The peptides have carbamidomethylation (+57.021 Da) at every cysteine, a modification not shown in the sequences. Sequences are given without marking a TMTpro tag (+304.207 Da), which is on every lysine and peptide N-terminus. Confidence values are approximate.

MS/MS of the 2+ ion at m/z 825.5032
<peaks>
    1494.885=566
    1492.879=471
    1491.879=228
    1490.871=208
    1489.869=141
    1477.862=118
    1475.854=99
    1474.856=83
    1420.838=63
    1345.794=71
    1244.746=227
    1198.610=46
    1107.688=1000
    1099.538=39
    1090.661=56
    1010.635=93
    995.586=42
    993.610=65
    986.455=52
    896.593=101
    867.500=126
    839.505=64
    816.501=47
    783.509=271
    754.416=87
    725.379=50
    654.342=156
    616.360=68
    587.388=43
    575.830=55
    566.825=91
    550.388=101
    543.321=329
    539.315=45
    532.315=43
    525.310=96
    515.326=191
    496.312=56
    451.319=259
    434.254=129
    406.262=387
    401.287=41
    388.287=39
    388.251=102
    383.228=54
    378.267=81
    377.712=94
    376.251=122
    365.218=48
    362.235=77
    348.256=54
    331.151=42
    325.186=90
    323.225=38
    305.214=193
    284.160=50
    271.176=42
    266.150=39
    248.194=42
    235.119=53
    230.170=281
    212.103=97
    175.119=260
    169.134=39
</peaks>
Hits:
1. THPNLPVSVILR (confidence 99%)
Calculated mass: 1648.9949 Da
Error: -1.9 ppm
Explained intensity: 53%
Backbone bonds with an ion: 9 of 11
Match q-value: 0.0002
Taxon: Mus musculus
Order not fixed by the main ion series: P6-V7
Identified fragments:
y1: 175.12
y3: 401.29
y5: 587.39
y7: 783.51
y8: 896.59
y9: 1010.64
y10: 1107.69
y11: 1244.75
b1: 406.26
b2: 543.32
b4: 754.42
b5: 867.50
b7^2: 532.32
b8^2: 575.83
y2-NH3: 271.18
y9-NH3: 993.61
y10-NH3: 1090.66
b2-H2O: 525.31
b8-H2O^2: 566.83
b9-H2O^2: 616.36
a1: 378.27
a2: 515.33
a5: 839.51
prec-H2O^2: 816.50
int(PN): 212.10
int(HP): 235.12
int(PVS-H2O): 266.15
int(PVS): 284.16
int(PNL): 325.19
int(PVSV): 383.23
int(PVSVI): 496.31
intact tag: 305.21

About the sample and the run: The sample comes from Mus musculus. Sample conditions: strain: C57BL/6J; material: embryonic heart ventricle; time: embryonic day 15.5; multiplexed genotypes: wild type and homozygous Actn2 p.Met228Thr (6 each). Digestion protease: trypsin. The measurements were made on Q Exactive HF.